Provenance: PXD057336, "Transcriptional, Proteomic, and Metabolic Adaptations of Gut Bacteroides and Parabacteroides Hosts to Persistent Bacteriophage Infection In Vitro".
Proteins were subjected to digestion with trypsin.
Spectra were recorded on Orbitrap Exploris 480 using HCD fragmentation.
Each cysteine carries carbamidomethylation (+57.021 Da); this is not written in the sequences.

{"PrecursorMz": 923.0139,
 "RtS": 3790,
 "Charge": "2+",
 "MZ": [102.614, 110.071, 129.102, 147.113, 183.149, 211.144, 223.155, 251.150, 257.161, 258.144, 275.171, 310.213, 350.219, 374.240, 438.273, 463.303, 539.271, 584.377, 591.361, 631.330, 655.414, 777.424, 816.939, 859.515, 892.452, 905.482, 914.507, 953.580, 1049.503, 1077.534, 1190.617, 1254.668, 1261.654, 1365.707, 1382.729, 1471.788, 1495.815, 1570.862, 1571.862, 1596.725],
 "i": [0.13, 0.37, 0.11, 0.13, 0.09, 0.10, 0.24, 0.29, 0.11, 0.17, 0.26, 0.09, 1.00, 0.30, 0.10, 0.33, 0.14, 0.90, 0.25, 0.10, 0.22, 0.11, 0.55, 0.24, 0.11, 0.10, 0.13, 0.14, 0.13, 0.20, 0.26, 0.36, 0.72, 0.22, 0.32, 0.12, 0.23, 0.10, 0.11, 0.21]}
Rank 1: VIHIQGEDGQLAPIVQK
Reliability: confident, 99%
Elemental formula: C82H137N23O25
Calculated monoisotopic mass: 1844.0156 Da
Precursor error: -1.3 ppm
Intensity explained: 92%
Bonds covered: 12 of 16
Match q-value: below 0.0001
Protein: Uncharacterized protein (DWX27_16305, A0AAQ0RS18)
Position in protein: 377-393
Fragment matches:
110.071	H immonium
129.102	y1-18
147.113	y1
183.149	int PI-28
211.144	int PI
223.155	int IH-28
251.150	int IH
257.161	y2-18
258.144	y2-17
275.171	y2
310.213	int PIV
350.219	b3
374.240	y3
438.273	int PIVQ
463.303	b4
539.271	b10^2+
584.377	y5
591.361	b5
631.330	b12^2+
655.414	y6
777.424	b7
816.939	y15^2+
892.452	b8
914.507	p-17^2+
953.580	y9
1077.534	b10
1190.617	b11
1254.668	y12
1261.654	b12
1365.707	y13-17
1382.729	y13
1471.788	b14
1495.815	y14
1570.862	b15
1571.862	b15 13C